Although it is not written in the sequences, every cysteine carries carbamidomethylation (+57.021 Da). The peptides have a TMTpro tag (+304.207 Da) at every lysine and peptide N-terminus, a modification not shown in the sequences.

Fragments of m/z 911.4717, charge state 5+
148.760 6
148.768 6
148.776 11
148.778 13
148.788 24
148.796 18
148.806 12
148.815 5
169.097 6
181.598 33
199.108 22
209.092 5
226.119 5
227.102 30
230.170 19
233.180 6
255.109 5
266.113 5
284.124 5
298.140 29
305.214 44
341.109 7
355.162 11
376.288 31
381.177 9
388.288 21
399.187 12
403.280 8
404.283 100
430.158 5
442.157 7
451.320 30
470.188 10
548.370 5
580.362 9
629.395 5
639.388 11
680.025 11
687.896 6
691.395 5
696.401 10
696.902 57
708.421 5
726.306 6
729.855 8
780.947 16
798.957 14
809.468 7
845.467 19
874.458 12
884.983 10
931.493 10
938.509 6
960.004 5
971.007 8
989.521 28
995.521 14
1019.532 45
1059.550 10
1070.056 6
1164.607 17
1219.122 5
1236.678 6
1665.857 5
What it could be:
1. VPQESKDPAEGN(+0.98)GAQPEATPGDGDKPEETQEK: 85%
Modified residues: deamidation on N12
Chemical formula: C169[13C]28H314N42[15N]8O71
Calculated monoisotopic mass: 4552.3199 Da
Share of listed intensity explained: 73%
Cleavages seen: 21 of 31
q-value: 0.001
Order not shown by the fragments: P2-Q3, E4-S5, P8-A9, E10-N12, P16-A18, G21-D22, G23-D24, P26-E27
Peak identities:
169.10 → internal PA
199.11 → internal TP
209.09 → internal PE-H2O
226.12 → internal PQ
227.10 → internal PE
284.12 → internal DPA
298.14 → internal PAE
305.21 → whole tag
355.16 → internal PQE
376.29 → a1
399.19 → internal PEAT
404.28 → b1
442.16 → internal PGDGD
451.32 → y1
470.19 → internal PAEGN(+0.98)
580.36 → y2
629.40 → b3
639.39 → b6++
680.03 → y13+++
687.90 → b7-H2O++
691.40 → y3-NH3
696.90 → b7++
708.42 → y3
780.95 → b9++
798.96 → y8++
809.47 → y4
845.47 → b5
874.46 → internal PGDGDK
884.98 → y10++
931.49 → b12++
938.51 → y5
960.00 → b13++
971.01 → y12++
989.52 → internal PQESKD
995.52 → b14++
1019.53 → y13++
1059.55 → b15++
1070.06 → y14++
1164.61 → y7

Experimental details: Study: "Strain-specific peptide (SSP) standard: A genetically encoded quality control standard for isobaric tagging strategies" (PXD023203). In terms of species, the sample is from Mus musculus. Sample conditions: material: liver; mixed channels: liver from 8 mouse strains (129S1/SvImJ, A/J, C57BL/6J, CAST/EiJ, NOD/ShiLtJ, NZO/HlLtJ, PWK/PhJ, WSB/EiJ). Cleavage enzyme: trypsin. Recorded with HCD fragmentation (instrument: Orbitrap Eclipse).